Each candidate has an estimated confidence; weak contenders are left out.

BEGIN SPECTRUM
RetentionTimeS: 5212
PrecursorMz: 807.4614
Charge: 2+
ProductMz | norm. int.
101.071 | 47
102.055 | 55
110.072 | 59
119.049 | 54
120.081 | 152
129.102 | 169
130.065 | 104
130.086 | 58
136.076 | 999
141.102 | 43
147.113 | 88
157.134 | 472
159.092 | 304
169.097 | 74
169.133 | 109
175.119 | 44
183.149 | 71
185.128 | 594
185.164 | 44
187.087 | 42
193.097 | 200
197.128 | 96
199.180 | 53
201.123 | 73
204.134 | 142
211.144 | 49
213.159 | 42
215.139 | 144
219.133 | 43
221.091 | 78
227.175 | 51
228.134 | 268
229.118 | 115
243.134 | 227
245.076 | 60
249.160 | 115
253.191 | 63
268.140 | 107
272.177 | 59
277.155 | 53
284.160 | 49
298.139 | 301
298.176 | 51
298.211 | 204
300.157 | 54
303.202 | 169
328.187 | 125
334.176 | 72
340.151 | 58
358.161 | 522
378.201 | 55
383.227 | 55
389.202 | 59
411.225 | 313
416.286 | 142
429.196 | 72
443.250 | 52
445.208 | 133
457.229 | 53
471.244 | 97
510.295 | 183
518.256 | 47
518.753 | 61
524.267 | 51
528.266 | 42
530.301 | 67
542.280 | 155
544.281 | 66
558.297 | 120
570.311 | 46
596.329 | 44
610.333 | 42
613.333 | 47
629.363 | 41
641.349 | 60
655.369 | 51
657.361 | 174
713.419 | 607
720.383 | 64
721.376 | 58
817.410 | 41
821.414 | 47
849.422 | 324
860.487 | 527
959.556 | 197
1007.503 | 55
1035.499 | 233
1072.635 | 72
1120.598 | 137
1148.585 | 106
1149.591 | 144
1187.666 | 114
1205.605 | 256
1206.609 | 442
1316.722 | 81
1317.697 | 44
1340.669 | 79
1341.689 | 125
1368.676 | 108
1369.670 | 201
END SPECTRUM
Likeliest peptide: AILEDLVFPAEIVGK
Confidence: 99%
Modifications: none; Molecular formula: C76H124N16O22; Theoretical neutral mass: 1612.9076 Da; Mass error: +0.4 ppm; Matched intensity: 43%; Backbone bonds with an ion: 11 of 14; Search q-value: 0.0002; Observed mass: 1612.908 Da; Order not fixed by the main ion series: A1-I2, P9-E11
Fragment matches: 102.055 immonium E | 120.081 immonium F | 129.102 y1-H2O | 130.086 y1-NH3 | 147.113 y1 | 157.134 a2 | 185.128 b2 | 204.134 y2 | 298.139 int. PAE | 298.211 b3 | 303.202 y3 | 328.187 int. DLV | 340.151 int. LED-H2O | 358.161 int. LED | 411.225 int. PAEI | 416.286 y4 | 445.208 int. FPAE | 457.229 int. EDLV | 471.244 int. ILED | 510.295 int. PAEIV | 524.267 b5-H2O | 542.280 b5 | 655.369 b6 | 713.419 y7 | 860.487 y8 | 959.556 y9 | 1072.635 y10 | 1187.666 y11

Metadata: Organism: Drosophila melanogaster. Enzyme: trypsin. Instrument used: Q Exactive. Fragmentation used: HCD.